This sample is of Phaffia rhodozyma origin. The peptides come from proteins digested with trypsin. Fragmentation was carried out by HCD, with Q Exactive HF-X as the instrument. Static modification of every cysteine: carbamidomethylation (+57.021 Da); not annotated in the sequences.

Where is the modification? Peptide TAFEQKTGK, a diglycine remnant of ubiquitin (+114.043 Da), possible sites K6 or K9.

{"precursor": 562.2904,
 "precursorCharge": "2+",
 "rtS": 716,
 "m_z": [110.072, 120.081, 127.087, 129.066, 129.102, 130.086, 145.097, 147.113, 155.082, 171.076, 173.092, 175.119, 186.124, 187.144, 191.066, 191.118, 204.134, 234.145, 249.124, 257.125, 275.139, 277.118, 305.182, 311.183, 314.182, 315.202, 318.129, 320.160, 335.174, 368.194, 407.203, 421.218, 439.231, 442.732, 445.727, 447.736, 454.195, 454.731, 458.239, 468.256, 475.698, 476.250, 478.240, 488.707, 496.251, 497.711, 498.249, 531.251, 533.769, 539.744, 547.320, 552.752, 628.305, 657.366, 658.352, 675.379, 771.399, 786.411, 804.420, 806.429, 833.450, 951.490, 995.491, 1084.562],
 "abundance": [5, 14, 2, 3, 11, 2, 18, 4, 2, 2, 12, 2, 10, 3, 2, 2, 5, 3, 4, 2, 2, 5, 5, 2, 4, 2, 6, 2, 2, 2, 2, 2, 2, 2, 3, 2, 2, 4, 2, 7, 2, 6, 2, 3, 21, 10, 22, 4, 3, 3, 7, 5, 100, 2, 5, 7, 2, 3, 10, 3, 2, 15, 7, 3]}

The modification lies on K6, hence TAFEQK[GG]TGK. The observation of y1 at 147.113, y2 at 204.134 and y3 at 305.182 is consistent with K6 and inconsistent with K9.

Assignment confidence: confident, 99%
Ion assignments: y1 at 147.11, y2 at 204.13, y3 at 305.18, y4 at 547.32, y5 at 675.38, y6 at 804.42, y7 at 951.49, y7 2+ at 476.25, b2 at 173.09, b3 at 320.16, y1-H2O at 129.10, y1-NH3 at 130.09, y2-H2O at 186.12, y5-H2O at 657.37, y5-NH3 at 658.35, y6-H2O at 786.41, b2-H2O at 155.08, a2 at 145.10, immonium F at 120.08